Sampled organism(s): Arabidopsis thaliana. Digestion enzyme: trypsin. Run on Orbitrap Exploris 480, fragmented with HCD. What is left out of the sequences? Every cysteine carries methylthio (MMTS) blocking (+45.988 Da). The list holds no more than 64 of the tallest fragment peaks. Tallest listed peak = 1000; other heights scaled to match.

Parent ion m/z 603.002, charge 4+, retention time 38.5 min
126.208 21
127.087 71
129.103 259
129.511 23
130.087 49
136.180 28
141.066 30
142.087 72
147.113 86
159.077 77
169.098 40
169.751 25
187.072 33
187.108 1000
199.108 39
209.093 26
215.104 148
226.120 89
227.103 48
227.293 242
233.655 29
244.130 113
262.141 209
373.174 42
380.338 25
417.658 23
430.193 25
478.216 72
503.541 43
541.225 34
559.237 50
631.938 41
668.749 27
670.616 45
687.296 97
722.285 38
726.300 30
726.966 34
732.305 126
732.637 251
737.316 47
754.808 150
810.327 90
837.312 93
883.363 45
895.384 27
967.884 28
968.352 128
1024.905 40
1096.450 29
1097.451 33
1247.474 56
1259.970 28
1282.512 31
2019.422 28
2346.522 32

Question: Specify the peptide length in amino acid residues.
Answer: The peptide is 21 residues long.

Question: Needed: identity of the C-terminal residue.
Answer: K, lysine.

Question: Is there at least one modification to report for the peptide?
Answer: No, none to report.

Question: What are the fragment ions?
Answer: 147.113 [y1 +K] | 262.141 [y2 +D] | 478.216 [y4 +TD] | 722.285 [y6 +ED] | 837.312 [y7 +D] | 968.352 [y8 +M] | 1096.450 [y9 +K] | 1282.512 [y11 +AD] | 754.808 [y13(2+) +PE] | 503.541 [y13(3+)] | 883.363 [y15(2+) +EQ] | 631.938 [y16(3+) +K] | 732.305 [y19(3+) +GED] | 215.104 [b2 +DV] | 129.103 [y1-H2O] | 130.087 [y1-NH3] | 810.327 [y14-NH3(2+)] | 187.108 [a2] | 244.130 [a3] | 159.077 [GE-CO internal] | 187.072 [GE internal] | 199.108 [PE-CO internal] | 209.093 [PE-H2O internal] | 226.120 [QP internal] | 227.103 [PE internal] | 373.174 [EDK internal] | 430.193 [GEDK internal] | 732.637 [y19(3+)+i] | 1097.451 [y9+i]

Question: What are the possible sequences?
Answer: DVGEDKEQPEADKMDEDTDDK [firm]

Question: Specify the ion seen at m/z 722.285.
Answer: The m/z 722.285 peak is y6, meaning the last 6 residues (EDTDDK), charge 1+.